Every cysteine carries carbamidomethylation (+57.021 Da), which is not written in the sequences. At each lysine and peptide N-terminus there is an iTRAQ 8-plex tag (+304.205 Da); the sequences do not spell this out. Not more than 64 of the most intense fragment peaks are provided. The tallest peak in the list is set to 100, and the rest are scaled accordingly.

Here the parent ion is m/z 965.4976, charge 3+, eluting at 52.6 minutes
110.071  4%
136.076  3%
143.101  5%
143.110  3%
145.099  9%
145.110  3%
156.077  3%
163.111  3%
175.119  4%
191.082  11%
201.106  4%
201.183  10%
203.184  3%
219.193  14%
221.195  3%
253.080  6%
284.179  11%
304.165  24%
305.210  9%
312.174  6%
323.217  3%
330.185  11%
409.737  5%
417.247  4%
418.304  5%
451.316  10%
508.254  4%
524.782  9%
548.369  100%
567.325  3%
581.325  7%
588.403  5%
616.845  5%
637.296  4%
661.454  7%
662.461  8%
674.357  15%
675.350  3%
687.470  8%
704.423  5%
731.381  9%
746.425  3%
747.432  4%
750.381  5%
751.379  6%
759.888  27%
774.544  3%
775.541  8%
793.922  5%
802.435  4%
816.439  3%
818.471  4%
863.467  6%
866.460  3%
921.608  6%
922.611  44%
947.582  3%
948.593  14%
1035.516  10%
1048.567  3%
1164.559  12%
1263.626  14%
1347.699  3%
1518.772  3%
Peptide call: LREDETIADNGIVEGDIIEMTTR [very high, 99%]
Mods: only the fixed ones; Formula: C114[13C]7H204N33[15N]O45S; Precursor mass error: +2.2 ppm; Matched intensity: 28%; Backbone bonds with an ion: 15 of 22; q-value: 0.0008; Neutral mass: 2893.471 Da; Residues whose order the peaks leave open: L1-D4, E5-T6, G15-D16, M20-T22
Explained peaks:
110.071  4% none
136.076  3% none
143.101  5% none
143.110  3% none
145.099  9% none
145.110  3% none
156.077  3% none
163.111  3% none
175.119  4% y1
191.082  11% none
201.106  4% none
201.183  10% none
203.184  3% none
219.193  14% none
221.195  3% none
253.080  6% none
284.179  11% none
304.165  24% none
305.210  9% none
312.174  6% none
323.217  3% none
330.185  11% none
409.737  5% b4(2+)
417.247  4% none
418.304  5% none
451.316  10% none
508.254  4% y4
524.782  9% b6(2+)
548.369  100% none
567.325  3% none
581.325  7% b7(2+)
588.403  5% none
616.845  5% b8(2+)
637.296  4% y5
661.454  7% none
662.461  8% none
674.357  15% b9(2+)
675.350  3% none
687.470  8% none
704.423  5% none
731.381  9% b10(2+)
746.425  3% none
747.432  4% none
750.381  5% y6
751.379  6% b11-NH3(2+)
759.888  27% b11(2+)
774.544  3% none
775.541  8% none
793.922  5% none
802.435  4% none
816.439  3% b12(2+)
818.471  4% b4
863.467  6% y7
866.460  3% none
921.608  6% none
922.611  44% none
947.582  3% none
948.593  14% none
1035.516  10% y9
1048.567  3% b6
1164.559  12% y10
1263.626  14% y11
1347.699  3% b9
1518.772  3% b11

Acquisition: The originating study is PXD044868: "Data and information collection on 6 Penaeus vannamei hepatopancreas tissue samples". The sample derives from Penaeus vannamei. Sample conditions: material: hepatopancreas; treatment: white spot syndrome virus infection; time: 12 h post infection. Digested with trypsin. MS used: Q Exactive HF.